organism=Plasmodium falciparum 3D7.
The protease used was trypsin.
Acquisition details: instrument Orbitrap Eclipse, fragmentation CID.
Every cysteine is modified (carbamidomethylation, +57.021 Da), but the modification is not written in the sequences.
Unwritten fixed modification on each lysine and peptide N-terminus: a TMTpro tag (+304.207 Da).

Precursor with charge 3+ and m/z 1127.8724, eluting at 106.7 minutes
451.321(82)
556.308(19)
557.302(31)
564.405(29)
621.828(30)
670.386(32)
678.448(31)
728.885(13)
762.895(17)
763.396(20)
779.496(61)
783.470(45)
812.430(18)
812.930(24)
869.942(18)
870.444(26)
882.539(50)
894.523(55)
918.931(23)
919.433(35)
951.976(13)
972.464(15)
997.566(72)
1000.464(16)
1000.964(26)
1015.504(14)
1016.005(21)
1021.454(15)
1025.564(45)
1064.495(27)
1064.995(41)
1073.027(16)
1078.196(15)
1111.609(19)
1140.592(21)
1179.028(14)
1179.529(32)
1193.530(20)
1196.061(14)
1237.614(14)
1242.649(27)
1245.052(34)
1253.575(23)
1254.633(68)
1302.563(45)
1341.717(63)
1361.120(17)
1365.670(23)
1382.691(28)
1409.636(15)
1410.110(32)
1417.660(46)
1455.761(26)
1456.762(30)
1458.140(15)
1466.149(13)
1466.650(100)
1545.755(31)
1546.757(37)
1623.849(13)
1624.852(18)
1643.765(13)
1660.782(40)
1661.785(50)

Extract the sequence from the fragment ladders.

The precursor ion at m/z 1127.8724 carries charge 3+, so its neutral mass is 3380.595 Da.

The y-ion series, read from the C-terminus, with a start of 19.018 (water plus a proton):
y1 451.321: +432.303 = K(+304.21)
y2 564.405: +113.084 = L/I
y3 678.448: +114.043 = N
y4 779.496: +101.048 = T
y5 894.523: +115.027 = D
y6 1025.564: +131.041 = M
y7 1140.592: +115.028 = D
y8 1254.633: +114.041 = N
y9 1382.691: +128.058 = Q
y10 1545.755: +163.064 = Y
y11 1660.782: +115.027 = D
Subtracting the last y ion from MH+: 1720.82 = a gap that this step does not resolve

The b-ion series, read from the N-terminus, with a start of 1.007 (one proton):
b2 557.302: +556.295 = a gap that fits D + H, after taking off the terminal +304.21 (order open)
b3 670.386: +113.084 = L/I
b4 783.470: +113.084 = L/I
b5 882.539: +99.069 = V
b6 997.566: +115.027 = D
b7 1111.609: +114.043 = N
b8 1242.649: +131.040 = M
b9 1341.717: +99.068 = V
b10 1455.761: +114.044 = N

Across the two ladders, b 1455.761 to the complement of y 1660.782: 266.07 = a gap that this step does not resolve

What the steps support is {556.295}LLVDNMVN{266.07}DYQNDMDTNLK; they leave the rest open. L is written for L/I.

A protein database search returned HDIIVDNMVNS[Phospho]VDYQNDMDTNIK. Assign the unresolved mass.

The gap of 556.295 is [TMTpro]-HD, calculated 556.293.
The gap of 266.07 is S[Phospho]V, calculated 266.067.
Peptide mass: 3380.592 Da (calculated).

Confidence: confident
Fragment annotation:
mz,ion
451.321,y1
556.308,b7++
557.302,b2
564.405,y2
621.828,b8++
670.386,b3
678.448,y3
762.895,b11-H3PO4++
763.396,b11-H3PO4++ 13C
779.496,y4
783.470,b4
812.430,b12-H3PO4++
812.930,b12-H3PO4++ 13C
869.942,b13-H3PO4++
870.444,b13-H3PO4++ 13C
882.539,b5
894.523,y5
918.931,b13++
919.433,b13++ 13C
997.566,b6
1000.464,b14++
1000.964,b14++ 13C
1015.504,b15-H3PO4++
1016.005,b15-H3PO4++ 13C
1025.564,y6
1064.495,b15++
1064.995,b15++ 13C
1111.609,b7
1140.592,y7
1179.028,b17++
1179.529,b17++ 13C
1237.614,y8-NH3
1242.649,b8
1254.633,y8
1341.717,b9
1365.670,y9-NH3
1382.691,y9
1455.761,b10
1456.762,b10 13C
1466.149,b22++
1545.755,y10
1546.757,y10 13C
1623.849,b12-H3PO4
1624.852,b12-H3PO4 13C
1643.765,y11-NH3
1660.782,y11
1661.785,y11 13C